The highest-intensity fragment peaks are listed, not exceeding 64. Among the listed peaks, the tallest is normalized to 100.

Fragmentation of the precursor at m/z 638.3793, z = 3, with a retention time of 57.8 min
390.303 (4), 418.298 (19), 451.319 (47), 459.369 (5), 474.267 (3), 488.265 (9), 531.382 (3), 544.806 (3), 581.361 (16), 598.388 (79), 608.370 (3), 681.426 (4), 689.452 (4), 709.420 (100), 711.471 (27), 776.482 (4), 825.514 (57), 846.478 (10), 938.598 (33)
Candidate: (tmtpro)-LYQHEINLFK(tmtpro)
Reliability: 0.99
Mods: a TMTpro tag on the N-terminus and a TMTpro tag on K10
Calculated mass: 1912.1068 Da
Explained intensity: 95%
Protein's organism: Homo sapiens
Residues the ladder does not order: none
Peaks accounted for:
390.303 4 a1
418.298 19 b1
451.319 47 y1
459.369 5 unknown
474.267 3 unknown
488.265 9 b5^2+
531.382 3 unknown
544.806 3 b6^2+
581.361 16 b2
598.388 79 y2
608.370 3 unknown
681.426 4 a3
689.452 4 unknown
709.420 100 b3
711.471 27 y3
776.482 4 unknown
825.514 57 y4
846.478 10 b4
938.598 33 y5

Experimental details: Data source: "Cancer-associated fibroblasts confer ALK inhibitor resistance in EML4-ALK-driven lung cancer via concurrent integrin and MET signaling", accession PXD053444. The material is from Homo sapiens. Experimental condition: run type: fraction series; extract: whole proteome (no phospho-enrichment); tmt channels: vehicle (DMSO) or ALK inhibitor (AL1), monoculture or coculture with fibroblasts, 4 replicates each; fraction: 23. The peptides come from proteins digested with trypsin. Instrument for these spectra: Q Exactive.